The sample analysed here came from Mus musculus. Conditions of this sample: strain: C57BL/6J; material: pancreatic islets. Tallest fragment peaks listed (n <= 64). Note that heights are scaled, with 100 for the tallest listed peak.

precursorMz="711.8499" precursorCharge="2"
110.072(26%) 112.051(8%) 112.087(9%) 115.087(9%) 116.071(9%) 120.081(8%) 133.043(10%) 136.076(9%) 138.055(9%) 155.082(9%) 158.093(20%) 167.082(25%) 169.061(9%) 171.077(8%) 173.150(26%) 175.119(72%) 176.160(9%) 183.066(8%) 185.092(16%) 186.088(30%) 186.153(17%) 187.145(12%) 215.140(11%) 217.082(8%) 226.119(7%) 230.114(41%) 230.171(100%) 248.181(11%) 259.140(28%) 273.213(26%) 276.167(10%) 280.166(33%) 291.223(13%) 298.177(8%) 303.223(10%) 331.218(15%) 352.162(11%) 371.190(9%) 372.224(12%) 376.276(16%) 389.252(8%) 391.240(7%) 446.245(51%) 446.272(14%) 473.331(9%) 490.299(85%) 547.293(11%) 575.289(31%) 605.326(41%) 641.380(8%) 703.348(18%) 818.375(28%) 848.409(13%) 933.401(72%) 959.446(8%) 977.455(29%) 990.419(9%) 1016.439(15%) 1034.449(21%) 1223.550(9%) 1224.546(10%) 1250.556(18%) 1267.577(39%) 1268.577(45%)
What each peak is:
* 230.171 = whole tag
* 490.299 = y4
* 175.119 = y1
* 933.401 = b6
* 446.245 = b2
* 605.326 = y5
* 575.289 = b3
* 977.455 = y8
* 259.140 = y2-17
* 818.375 = b5
* 1034.449 = b7
* 158.093 = y1-17
* 703.348 = b4
* 1016.439 = b7-18
* 331.218 = b1
* 848.409 = y7
* 372.224 = y3-17
* 187.145 = int(TL-28)
* 215.140 = int(TL)
* 547.293 = a3
* 276.167 = y2
* 303.223 = a1
* 112.087 = imm. R-17
* 959.446 = y8-18
* 217.082 = int(DT)
* 389.252 = y3
Interpretation: [+229.1629]-TDEQN[+0.9840]DTLTR [99%]
Modifications: a TMT 6/10/11-plex tag on the N-terminus and deamidation on N5
Theoretical neutral mass: 1421.6837 Da
Precursor mass error: +1.1 ppm
Bonds covered: 9 of 9
Protein: Delta-like protein 4 (Dll4, Q9JI71)
Position in protein: 158-167
Observed mass: 1421.685 Da